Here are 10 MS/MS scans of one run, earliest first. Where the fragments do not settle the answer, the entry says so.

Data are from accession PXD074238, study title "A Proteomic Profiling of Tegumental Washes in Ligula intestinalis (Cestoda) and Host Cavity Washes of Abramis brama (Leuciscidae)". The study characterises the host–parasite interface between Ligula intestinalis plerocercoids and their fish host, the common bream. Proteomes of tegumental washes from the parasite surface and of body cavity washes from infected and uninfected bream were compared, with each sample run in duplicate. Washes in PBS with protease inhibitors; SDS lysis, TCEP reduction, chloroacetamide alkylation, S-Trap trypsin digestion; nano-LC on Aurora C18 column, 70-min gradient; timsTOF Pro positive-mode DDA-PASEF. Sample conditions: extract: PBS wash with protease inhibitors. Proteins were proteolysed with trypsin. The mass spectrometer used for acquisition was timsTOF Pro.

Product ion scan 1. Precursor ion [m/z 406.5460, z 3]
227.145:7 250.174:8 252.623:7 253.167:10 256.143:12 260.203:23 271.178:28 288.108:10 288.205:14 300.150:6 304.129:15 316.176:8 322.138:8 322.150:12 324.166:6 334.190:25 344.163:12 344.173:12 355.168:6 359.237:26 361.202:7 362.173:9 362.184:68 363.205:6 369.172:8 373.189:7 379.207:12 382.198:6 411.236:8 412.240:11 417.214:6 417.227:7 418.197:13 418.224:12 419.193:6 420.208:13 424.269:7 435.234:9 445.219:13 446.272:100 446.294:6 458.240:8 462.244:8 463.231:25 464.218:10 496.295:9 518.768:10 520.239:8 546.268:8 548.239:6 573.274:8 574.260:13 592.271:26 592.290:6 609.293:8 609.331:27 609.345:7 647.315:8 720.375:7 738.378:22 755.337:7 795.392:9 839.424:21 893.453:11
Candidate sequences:
1. QIHTEYSALR (prob. 99%)
Share of listed intensity explained: 51%
Fragment assignments:
271.178: y(2)-NH3
288.205: y(2)
304.129: internal-YSA-H2O
322.138: internal-YSA
359.237: y(3)
361.202: b(3)-H2O
362.184: b(3)-NH3
379.207: b(3)
420.208: y(7)++
446.272: y(4)
462.244: b(4)-H2O
463.231: b(4)-NH3
592.271: b(5)-NH3
609.293: b(5)
609.331: y(5)
720.375: y(6)-H2O
738.378: y(6)
755.337: b(6)-NH3
839.424: y(7)

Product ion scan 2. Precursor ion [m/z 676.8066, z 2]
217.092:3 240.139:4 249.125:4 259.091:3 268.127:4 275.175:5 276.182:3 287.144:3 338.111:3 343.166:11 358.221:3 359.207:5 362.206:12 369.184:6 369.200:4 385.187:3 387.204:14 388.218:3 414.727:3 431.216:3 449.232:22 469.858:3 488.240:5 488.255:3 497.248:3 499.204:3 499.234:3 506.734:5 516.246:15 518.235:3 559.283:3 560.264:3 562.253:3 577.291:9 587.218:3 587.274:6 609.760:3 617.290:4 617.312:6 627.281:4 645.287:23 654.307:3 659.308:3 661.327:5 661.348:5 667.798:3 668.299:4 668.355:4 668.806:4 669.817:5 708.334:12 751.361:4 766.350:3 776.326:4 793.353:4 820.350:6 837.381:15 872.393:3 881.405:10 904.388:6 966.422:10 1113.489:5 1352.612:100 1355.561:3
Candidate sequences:
1. [-17.0265]-QKFEEMQSSAGK (prob. 99%)
Share of listed intensity explained: 66%
Fragment assignments:
240.139: b(2)
259.091: internal-EE
275.175: y(3)
359.207: a(3)
362.206: y(4)
387.204: b(3)
431.216: y(5)-H2O
449.232: y(5)
516.246: b(4)
559.283: y(6)-H2O
560.264: y(6)-NH3
577.291: y(6)
617.290: a(5)
627.281: b(5)-H2O
645.287: b(5)
667.798: precursor-H2O++
668.299: precursor-NH3++
668.806: precursor-NH3++ isotope
708.334: y(7)
776.326: b(6)
820.350: y(8)-NH3
837.381: y(8)
904.388: b(7)
966.422: y(9)
1113.489: y(10)
1352.612: precursor

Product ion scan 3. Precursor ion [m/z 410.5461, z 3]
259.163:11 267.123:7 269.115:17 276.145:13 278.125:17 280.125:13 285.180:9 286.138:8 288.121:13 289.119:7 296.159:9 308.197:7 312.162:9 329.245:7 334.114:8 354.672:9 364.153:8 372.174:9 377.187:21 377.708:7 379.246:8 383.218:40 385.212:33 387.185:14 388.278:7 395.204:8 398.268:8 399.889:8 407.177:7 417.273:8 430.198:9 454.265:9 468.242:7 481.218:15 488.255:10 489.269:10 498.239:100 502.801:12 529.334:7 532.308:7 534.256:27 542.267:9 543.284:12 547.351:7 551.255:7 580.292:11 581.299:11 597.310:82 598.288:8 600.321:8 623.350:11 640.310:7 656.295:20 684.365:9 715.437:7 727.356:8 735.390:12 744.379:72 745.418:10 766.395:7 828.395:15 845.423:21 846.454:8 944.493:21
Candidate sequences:
1. VGEVTFVDAHR (prob. 99%)
Share of listed intensity explained: 47%
Fragment assignments:
286.138: b(3)
383.218: y(3)
385.212: b(4)
387.185: internal-GEVT
468.242: b(5)-H2O
481.218: y(4)-NH3
498.239: y(4)
580.292: y(5)-NH3
597.310: y(5)
727.356: y(6)-NH3
744.379: y(6)
828.395: y(7)-NH3
845.423: y(7)
944.493: y(8)

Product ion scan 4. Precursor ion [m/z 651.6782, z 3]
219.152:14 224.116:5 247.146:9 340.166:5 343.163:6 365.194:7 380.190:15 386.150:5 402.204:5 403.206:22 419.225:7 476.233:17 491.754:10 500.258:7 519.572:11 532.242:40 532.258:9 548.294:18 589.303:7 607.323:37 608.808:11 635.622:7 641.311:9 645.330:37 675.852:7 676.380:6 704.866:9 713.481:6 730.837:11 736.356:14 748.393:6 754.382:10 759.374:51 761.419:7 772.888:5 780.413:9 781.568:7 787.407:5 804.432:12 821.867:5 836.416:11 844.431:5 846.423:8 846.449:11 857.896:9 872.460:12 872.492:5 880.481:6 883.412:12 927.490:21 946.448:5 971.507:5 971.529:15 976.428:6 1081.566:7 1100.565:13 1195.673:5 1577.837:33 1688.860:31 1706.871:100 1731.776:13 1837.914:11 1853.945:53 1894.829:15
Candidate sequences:
1. VFEGLGHLEVLNLENNR (prob. 99%)
Share of listed intensity explained: 60%
Fragment assignments:
219.152: a(2)
247.146: b(2)
365.194: internal-GLGH
380.190: y(6)++
403.206: y(3)
491.754: b(9)++
532.242: y(4)
607.323: y(10)++
645.330: y(5)
675.852: y(11)++
759.374: y(6)
780.413: y(14)-H2O++
872.460: y(7)
927.490: y(16)++
971.529: y(8)
1081.566: b(10)
1100.565: y(9)
1577.837: y(14)
1688.860: y(15)-H2O
1706.871: y(15)
1853.945: y(16)

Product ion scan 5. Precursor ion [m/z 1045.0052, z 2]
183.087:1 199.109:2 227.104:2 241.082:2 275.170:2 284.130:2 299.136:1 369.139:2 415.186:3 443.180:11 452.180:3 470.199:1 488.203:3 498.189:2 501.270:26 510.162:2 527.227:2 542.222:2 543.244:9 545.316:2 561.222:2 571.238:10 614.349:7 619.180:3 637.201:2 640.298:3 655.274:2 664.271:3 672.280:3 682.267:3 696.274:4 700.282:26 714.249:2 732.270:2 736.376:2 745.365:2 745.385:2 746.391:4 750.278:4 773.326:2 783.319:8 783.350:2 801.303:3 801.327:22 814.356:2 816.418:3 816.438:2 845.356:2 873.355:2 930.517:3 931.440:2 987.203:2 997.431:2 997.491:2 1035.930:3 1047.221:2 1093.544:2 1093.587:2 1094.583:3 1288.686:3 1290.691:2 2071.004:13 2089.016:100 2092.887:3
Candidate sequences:
1. SPEEGAETPVYLAMLPEGAK (prob. 99%)
Share of listed intensity explained: 68%
Fragment assignments:
275.170: y(3)
415.186: a(4)
443.180: b(4)
501.270: y(5)
543.244: a(6)
571.238: b(6)
614.349: y(6)
672.280: a(7)
682.267: b(7)-H2O
700.282: b(7)
745.385: y(7)
773.326: a(8)
783.319: b(8)-H2O
801.327: b(8)
816.438: y(8)
997.431: b(10)
1288.686: y(12)
2089.016: precursor

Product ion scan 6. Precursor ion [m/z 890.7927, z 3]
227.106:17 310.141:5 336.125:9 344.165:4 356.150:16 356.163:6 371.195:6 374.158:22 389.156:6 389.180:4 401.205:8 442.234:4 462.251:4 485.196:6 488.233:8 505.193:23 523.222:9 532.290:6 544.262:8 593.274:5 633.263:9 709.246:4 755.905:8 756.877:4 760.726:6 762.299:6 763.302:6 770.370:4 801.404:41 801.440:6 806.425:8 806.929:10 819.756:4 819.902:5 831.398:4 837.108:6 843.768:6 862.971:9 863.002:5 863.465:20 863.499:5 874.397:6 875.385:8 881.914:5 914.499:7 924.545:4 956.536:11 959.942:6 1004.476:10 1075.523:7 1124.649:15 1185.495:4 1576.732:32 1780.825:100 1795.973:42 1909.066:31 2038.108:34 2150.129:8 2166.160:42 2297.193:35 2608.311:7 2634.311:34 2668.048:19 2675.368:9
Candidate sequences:
1. [+42.0106]-TTEMQEIAITEEKPLLPGQSDAVK (prob. 90%)
Share of listed intensity explained: 49%
Fragment assignments:
227.106: b(2)-H2O
344.165: y(7)-NH3++
356.150: b(3)-H2O
374.158: b(3)
401.205: y(8)++
485.196: internal-PGQSD
488.233: internal-TEEK
505.193: b(4)
633.263: b(5)
755.905: y(14)++
762.299: b(6)
801.404: y(8)
806.425: y(15)++
806.929: y(15)++ isotope
862.971: y(16)++
875.385: b(7)
914.499: y(9)
1124.649: y(11)
1795.973: y(17)
1909.066: y(18)
2038.108: y(19)
2166.160: y(20)
2297.193: y(21)

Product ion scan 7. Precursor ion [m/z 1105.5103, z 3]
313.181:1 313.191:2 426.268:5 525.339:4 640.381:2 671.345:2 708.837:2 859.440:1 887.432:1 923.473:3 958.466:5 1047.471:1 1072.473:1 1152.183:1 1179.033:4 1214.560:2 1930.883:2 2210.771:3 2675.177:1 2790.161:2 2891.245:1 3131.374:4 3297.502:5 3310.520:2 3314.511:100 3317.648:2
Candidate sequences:
1. ALGALVDSC[+57.0215]APGLC[+57.0215]PDWDSWDQTKPVDNAR (prob. 90%)
Share of listed intensity explained: 82%
Fragment assignments:
313.191: b(4)
426.268: b(5)
525.339: b(6)
671.345: y(6)
708.837: y(12)++
887.432: b(9)
958.466: b(10)
1179.033: y(20)++
1214.560: y(21)++
2675.177: y(23)
2790.161: y(24)
3314.511: precursor

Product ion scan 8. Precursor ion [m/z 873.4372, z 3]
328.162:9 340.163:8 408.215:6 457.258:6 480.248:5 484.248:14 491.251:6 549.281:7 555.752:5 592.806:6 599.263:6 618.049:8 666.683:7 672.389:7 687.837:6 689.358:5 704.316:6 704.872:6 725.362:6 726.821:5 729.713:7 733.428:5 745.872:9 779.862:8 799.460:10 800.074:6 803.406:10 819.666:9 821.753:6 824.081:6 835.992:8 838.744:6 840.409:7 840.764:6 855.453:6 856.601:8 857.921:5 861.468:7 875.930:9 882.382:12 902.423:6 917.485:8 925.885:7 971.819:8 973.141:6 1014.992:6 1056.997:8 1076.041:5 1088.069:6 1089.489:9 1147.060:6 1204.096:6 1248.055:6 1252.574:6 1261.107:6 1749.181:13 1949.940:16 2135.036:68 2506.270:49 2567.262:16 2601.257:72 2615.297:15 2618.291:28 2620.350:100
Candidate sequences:
1. VNNGVWDLDRPLEEDC[+57.0215]SLVFLK (prob. 90%)
Share of listed intensity explained: 23%
Fragment assignments:
328.162: b(3)
484.248: b(5)
491.251: y(8)++
725.362: y(12)++
745.872: b(13)-H2O++
803.406: y(13)++
840.409: y(21)+++
917.485: y(15)++
1056.997: b(18)++
2135.036: y(17)
2618.291: precursor

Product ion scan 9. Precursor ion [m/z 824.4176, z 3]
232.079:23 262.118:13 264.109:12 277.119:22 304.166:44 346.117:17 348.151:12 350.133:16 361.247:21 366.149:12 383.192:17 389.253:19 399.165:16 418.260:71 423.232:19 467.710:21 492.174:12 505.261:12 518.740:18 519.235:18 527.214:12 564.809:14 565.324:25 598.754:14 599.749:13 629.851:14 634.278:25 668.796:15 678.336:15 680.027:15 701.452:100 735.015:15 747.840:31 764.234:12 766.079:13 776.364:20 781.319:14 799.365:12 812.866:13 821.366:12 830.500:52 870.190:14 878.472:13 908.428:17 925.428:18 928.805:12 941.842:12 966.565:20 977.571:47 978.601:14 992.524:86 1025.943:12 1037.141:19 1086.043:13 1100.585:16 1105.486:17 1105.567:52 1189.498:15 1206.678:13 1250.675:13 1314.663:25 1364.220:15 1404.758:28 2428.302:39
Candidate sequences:
1. FGVLFNDDQC[+57.0215]ANLFEALVGTLK (prob. 90%)
Share of listed intensity explained: 30%
Fragment assignments:
304.166: b(3)
346.117: internal-C[+57.0215]AN
361.247: y(3)
418.260: y(4)
492.174: internal-FNDD
629.851: y(12)-NH3++
701.452: y(7)
776.364: b(7)-NH3
830.500: y(8)
908.428: b(8)
977.571: y(9)

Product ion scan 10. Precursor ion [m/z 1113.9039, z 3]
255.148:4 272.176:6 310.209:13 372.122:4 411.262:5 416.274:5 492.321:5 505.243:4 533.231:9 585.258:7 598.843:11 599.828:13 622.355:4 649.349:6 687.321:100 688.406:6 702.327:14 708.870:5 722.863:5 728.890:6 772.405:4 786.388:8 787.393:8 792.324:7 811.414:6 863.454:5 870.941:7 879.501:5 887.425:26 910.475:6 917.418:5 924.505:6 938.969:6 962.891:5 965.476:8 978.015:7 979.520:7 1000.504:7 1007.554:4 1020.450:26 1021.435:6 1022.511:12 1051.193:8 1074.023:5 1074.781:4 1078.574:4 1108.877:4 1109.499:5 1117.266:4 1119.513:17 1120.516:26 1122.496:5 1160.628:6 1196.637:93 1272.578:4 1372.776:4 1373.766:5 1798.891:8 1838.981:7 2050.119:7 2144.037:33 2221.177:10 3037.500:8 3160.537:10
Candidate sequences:
1. SGTTWMQEIVPLVVSEGDLTPVLTVPNWDR (prob. 75%)
2. SGTTWMQEVIPLVVSEGDLTPVLTVPNWDR (prob. 10%)
The order of two neighbouring residues is in doubt.
Fragment assignments for the leading candidate:
310.209: internal-IVP
533.231: b(5)
649.349: y(11)++
687.321: y(5)
786.388: y(6)
787.393: y(6) isotope
792.324: b(7)
887.425: y(7)
1000.504: y(8)
1196.637: y(10)
1798.891: y(16)
2144.037: b(20)